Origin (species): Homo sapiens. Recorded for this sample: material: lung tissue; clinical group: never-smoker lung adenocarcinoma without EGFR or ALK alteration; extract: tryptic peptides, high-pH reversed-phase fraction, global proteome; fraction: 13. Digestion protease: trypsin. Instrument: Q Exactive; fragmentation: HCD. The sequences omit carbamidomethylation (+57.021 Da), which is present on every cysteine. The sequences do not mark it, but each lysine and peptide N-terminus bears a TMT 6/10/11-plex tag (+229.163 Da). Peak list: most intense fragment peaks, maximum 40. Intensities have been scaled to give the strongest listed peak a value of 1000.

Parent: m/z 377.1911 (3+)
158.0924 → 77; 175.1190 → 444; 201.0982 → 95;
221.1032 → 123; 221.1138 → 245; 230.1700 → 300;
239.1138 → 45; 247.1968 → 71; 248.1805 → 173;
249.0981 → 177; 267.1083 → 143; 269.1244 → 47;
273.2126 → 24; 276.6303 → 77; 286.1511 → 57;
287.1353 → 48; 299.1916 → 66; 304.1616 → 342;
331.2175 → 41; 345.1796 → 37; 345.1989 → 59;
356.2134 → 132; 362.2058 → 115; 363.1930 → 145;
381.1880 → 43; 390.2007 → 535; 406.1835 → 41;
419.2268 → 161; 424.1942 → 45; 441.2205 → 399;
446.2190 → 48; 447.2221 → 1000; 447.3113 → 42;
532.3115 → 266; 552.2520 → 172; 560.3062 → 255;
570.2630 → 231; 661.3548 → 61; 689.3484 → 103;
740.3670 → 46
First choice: CGLEHER [0.99]
PTMs: only the fixed ones | Calculated mass: 1128.5549 Da | Intensity explained: 82% | Backbone bonds with an ion: 6 of 6 | Source protein: Coiled-coil domain-containing protein 9 (CCDC9, Q9Y3X0) | Protein positions: 233-239 | Protein's organism: Homo sapiens | Order not fixed by the main ion series: none
Ions assigned:
158.0924 → 77 = y1-NH3; 175.1190 → 444 = y1; 201.0982 → 95 = ?;
221.1032 → 123 = ?; 221.1138 → 245 = y3²⁺; 230.1700 → 300 = whole tag;
239.1138 → 45 = internal-EH-CO; 247.1968 → 71 = ?; 248.1805 → 173 = ?;
249.0981 → 177 = internal-EH-H2O; 267.1083 → 143 = internal-EH; 269.1244 → 47 = ?;
273.2126 → 24 = ?; 276.6303 → 77 = y4-H2O²⁺; 286.1511 → 57 = y2-H2O;
287.1353 → 48 = y2-NH3; 299.1916 → 66 = ?; 304.1616 → 342 = y2;
331.2175 → 41 = ?; 345.1796 → 37 = ?; 345.1989 → 59 = ?;
356.2134 → 132 = ?; 362.2058 → 115 = a1; 363.1930 → 145 = ?;
381.1880 → 43 = ?; 390.2007 → 535 = b1; 406.1835 → 41 = ?;
419.2268 → 161 = a2; 424.1942 → 45 = y3-NH3; 441.2205 → 399 = y3;
446.2190 → 48 = ?; 447.2221 → 1000 = b2; 447.3113 → 42 = ?;
532.3115 → 266 = a3; 552.2520 → 172 = y4-H2O; 560.3062 → 255 = b3;
570.2630 → 231 = y4; 661.3548 → 61 = a4; 689.3484 → 103 = b4;
740.3670 → 46 = y6